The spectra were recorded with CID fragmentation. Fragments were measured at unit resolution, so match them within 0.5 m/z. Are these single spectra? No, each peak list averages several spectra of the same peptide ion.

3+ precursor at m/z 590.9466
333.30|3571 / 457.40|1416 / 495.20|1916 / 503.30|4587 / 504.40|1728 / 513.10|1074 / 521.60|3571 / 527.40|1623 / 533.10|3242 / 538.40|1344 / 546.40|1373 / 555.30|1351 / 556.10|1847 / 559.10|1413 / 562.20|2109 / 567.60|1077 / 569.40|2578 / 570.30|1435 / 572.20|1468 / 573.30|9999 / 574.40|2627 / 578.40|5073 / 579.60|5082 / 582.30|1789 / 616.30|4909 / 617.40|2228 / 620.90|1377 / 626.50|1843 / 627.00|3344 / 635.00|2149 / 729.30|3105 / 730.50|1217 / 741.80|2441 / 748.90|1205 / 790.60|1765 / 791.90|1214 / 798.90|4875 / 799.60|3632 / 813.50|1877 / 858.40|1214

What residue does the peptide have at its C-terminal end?
K (lysine).

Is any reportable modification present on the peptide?
No, none to report.

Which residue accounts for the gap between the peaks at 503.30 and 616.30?
The gap amounts to 113.00; the matching residue is leucine or isoleucine (L/I) at residue mass 113.08.

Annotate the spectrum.
y_4 = 503.30 | y_5 +I = 616.30 | y_6 +L = 729.30 | y_7 +E = 858.40 | y_10^2+ +HKE = 627.00 | y_12^2+ +ND = 741.80 | y_13^2+ +D = 798.90 | y_13^3+ = 533.10 | y_14^3+ +S = 562.20 | b_8^2+ = 457.40 | b_9^2+ +E = 521.60 | b_10^2+ +L = 578.40 | b_11^2+ +I = 635.00 | b_13^2+ +NN = 748.90 | b_10-H2O^2+ = 569.40 | y_4 iso1 = 504.40 | y_5 iso1 = 617.40

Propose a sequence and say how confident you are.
{"SSDNDHKEELINNQK": "99%"}

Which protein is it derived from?
Protein kinase byr1 (byr1, P10506), residues 21 to 35.